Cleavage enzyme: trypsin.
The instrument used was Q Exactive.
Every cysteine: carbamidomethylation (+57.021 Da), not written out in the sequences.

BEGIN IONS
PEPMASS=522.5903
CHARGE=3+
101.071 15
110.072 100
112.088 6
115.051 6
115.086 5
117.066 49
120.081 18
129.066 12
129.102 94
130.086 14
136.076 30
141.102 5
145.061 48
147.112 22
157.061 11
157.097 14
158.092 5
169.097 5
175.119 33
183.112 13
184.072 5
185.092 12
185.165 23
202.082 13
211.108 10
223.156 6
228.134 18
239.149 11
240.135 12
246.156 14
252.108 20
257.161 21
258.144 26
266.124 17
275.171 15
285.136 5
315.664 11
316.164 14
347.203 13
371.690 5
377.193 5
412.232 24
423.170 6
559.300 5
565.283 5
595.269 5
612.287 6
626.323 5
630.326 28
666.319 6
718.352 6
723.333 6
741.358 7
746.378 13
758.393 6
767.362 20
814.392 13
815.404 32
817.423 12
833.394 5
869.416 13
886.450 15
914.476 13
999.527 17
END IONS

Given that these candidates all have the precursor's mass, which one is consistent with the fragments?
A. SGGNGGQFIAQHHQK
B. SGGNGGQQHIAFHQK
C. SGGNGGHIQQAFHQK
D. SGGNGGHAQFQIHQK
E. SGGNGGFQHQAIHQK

Answer: C

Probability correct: 0.99
Fragment ions:
101.071: immonium Q
110.072: immonium H
115.051: internal GG
117.066: a2+
120.081: immonium F
129.102: y1-H2O+
130.086: y1-NH3+
145.061: b2+
147.112: y1+
184.072: b3-H2O+
202.082: b3+
252.108: internal GGH
257.161: y2-H2O+
258.144: y2-NH3+
266.124: internal HQ
275.171: y2+
285.136: internal FH
412.232: y3+
559.300: y4+
630.326: y5+
741.358: y6-NH3+
758.393: y6+
869.416: y7-NH3+
886.450: y7+
999.527: y8+